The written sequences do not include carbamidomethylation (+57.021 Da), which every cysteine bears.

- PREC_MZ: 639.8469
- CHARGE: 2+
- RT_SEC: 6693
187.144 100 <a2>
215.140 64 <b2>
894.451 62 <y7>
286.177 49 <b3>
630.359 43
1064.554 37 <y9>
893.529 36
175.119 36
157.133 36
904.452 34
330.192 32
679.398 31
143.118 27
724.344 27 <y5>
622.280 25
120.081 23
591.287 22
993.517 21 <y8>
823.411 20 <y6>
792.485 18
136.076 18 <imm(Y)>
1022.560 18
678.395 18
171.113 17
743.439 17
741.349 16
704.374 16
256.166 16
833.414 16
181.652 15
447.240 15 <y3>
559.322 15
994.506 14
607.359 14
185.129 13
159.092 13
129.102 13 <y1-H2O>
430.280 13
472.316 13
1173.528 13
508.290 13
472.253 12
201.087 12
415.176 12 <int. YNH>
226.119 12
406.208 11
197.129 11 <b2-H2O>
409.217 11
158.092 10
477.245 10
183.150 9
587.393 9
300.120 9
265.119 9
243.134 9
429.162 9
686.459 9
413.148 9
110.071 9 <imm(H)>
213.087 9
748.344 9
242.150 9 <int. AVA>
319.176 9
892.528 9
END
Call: TLAVAVYNHYK - high
Elemental formula: C60H91N15O16 | Mass error: +1.9 ppm | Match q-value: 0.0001 | Organism: Mycobacterium tuberculosis | Precursor neutral mass: 1277.679 Da | Residues the ladder does not order: T1-L2, Y7-N8, H9-K11

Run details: The biological source of the sample is Mycobacterium tuberculosis H37Rv. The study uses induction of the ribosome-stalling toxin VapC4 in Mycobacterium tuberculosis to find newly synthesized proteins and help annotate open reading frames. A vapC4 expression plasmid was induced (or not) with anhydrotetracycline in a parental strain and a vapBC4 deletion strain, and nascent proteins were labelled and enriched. Proteolysis was carried out with trypsin. Instrument: Orbitrap Eclipse.